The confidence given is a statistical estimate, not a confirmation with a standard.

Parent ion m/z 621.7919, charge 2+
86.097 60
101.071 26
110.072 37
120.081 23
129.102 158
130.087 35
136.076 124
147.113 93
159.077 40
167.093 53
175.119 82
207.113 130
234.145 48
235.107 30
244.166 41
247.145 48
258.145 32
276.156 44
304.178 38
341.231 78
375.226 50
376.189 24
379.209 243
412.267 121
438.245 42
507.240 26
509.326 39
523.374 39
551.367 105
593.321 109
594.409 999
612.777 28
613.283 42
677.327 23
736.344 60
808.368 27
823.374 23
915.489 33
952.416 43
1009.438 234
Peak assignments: 147.113 -> y1, 234.145 -> y2, 507.240 -> y4, 304.178 -> b2, 736.344 -> b6, 823.374 -> b7, 1009.438 -> b8, 129.102 -> y1-18, 130.087 -> y1-17, 613.283 -> prec-17(2+), 120.081 -> imm F, 136.076 -> imm Y
Suggested sequence: RFPGYDSE[+57.0215]SK, probability 90%
Modifications: carbamidomethylation on E8
Molecular formula: C54H79N15O19
Monoisotopic mass: 1241.5677 Da
Precursor error: +1.3 ppm
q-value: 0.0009
Observed mass: 1241.569 Da

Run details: Sample organism: Homo sapiens. Sample details: material: cells; extract: anti-Flag immunoprecipitation. Proteins were digested with trypsin. These are HCD spectra acquired on Q Exactive HF.